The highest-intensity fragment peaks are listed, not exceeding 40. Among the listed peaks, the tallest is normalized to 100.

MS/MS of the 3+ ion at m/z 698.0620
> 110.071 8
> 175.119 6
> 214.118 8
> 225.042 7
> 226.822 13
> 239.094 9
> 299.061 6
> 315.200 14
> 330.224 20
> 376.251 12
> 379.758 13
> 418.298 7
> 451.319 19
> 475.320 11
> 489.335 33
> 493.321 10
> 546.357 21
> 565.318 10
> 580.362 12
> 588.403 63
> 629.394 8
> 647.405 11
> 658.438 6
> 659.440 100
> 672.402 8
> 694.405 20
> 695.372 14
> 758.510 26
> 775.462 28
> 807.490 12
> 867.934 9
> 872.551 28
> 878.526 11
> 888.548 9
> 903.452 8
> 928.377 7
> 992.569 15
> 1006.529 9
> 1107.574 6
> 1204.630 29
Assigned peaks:
- y1, 175.119
- y6, 672.402
- y9, 1006.529
- y10, 1107.574
- y11, 1204.630
- b1, 418.298
- b2, 475.320
- b3, 546.357
- b4, 647.405
- b5, 775.462
- b6, 888.548
- b4-H2O, 629.394
Possible sequences:
  [+304.2071]-LGATQLPTGNYAVVIDR	0.99
Precursor error: -0.3 ppm; Matched intensity: 23%; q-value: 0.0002; Protein's organism: Bdellovibrio bacteriovorus; Observed mass: 2091.164 Da; Stretches of unproven order: G9-Y11, A12-D16
Probably co-isolated: [+304.2071]-ALVAVNLASEEPYHNALNEK[+304.2071]/4 at m/z 698.38, with y1 451.319, b2 489.335, y2 580.362, b3 588.403, b4 659.440, y3 694.405, b5 758.510, y4 807.490, b6 872.551, y5 878.526, y6 992.569

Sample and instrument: Species of origin: Bdellovibrio bacteriovorus HD100. Sample details: strain: HD100 and K-12 MG1655; material: cell pellet; genotype: wild type; medium: Ca/HEPES buffer. The sample was digested using trypsin. Measurements were performed with Orbitrap Fusion Lumos as the instrument.